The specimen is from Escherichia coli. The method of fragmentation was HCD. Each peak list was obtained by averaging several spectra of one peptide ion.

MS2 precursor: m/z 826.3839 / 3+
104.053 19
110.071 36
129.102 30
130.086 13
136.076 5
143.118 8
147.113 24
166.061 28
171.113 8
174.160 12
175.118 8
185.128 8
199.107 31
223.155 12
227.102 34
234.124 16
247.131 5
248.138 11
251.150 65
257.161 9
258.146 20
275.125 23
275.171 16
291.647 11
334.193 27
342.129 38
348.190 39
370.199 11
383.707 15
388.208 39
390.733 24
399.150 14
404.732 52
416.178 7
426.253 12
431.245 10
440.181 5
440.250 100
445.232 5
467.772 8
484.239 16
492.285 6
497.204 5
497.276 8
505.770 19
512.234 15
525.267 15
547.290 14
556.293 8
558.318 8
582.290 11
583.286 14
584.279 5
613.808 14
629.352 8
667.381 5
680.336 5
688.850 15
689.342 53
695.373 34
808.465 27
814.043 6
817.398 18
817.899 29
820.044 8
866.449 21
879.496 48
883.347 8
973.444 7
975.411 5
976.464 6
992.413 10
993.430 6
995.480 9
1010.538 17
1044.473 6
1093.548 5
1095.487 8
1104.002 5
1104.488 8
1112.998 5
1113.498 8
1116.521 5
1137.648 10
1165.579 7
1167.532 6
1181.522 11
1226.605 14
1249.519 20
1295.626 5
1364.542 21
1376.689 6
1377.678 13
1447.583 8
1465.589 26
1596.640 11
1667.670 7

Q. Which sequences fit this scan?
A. IHHHGLLAMTDCSTPEDGLACQK
P(correct): 99%

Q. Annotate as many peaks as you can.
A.
147.113	y1
275.171	y2
251.150	b2
388.208	b3
525.267	b4
582.290	b5
291.647	b5++
695.373	b6
348.190	b6++
404.732	b7++
879.496	b8
440.250	b8++
1010.538	b9
505.770	b9++
556.293	b10++
1226.605	b11
613.808	b11++
129.102	y1-H2O
130.086	y1-NH3
257.161	y2-H2O
258.146	y2-NH3
1044.473	y10-NH3
370.199	b3-H2O
431.245	b8-H2O++
547.290	b10-H2O++
223.155	a2
497.276	a4
667.381	a6
143.118	internal-GL-CO
171.113	internal-GL
185.128	internal-LA
199.107	internal-TP
227.102	internal-PE
247.131	internal-HH-CO
275.125	internal-HH
342.129	internal-PED
399.150	internal-PEDG
445.232	internal-HHGL
512.234	internal-PEDGL
104.053	imm M
110.071	imm H

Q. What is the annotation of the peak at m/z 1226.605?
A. That's b11 at m/z 1226.605, in other words the first 11 residues (IHHHGLLAMTD), charge 1+.

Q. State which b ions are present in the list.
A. b2, b3, b4, b5, b6, b7, b8, b9, b10 and b11.

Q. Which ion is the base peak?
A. m/z 440.250 is b8++: the first 8 residues (IHHHGLLA), charge 2+.

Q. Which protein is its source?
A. Putative N-acetylmannosamine-6-phosphate 2-epimerase (nanE, P0A761), residues 122 to 144.